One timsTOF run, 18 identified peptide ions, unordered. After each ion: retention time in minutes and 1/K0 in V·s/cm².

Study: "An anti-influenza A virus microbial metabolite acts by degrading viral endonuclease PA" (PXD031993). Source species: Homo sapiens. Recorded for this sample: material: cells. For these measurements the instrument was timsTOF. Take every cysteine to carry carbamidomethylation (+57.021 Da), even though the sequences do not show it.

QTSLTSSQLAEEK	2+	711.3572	21.5	0.998
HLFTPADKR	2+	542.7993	10.1	0.905
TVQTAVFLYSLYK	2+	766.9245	75.9	1.107
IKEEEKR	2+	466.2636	2.2	0.822
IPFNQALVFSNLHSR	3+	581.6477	61.9	0.888
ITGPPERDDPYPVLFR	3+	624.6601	54.7	0.889
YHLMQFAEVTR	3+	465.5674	45.9	0.792
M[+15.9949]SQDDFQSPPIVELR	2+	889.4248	56.7	1.109
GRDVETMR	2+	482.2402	7.5	0.837
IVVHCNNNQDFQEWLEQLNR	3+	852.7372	70.3	0.958
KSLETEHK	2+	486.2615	2.9	0.833
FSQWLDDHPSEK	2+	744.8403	31.2	1.027
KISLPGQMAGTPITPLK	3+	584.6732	54.6	0.820
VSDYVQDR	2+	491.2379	11.9	0.835
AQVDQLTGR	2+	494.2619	16.2	0.832
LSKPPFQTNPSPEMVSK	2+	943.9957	35.6	1.154
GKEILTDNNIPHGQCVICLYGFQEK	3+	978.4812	59.0	1.082
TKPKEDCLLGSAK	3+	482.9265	10.9	0.770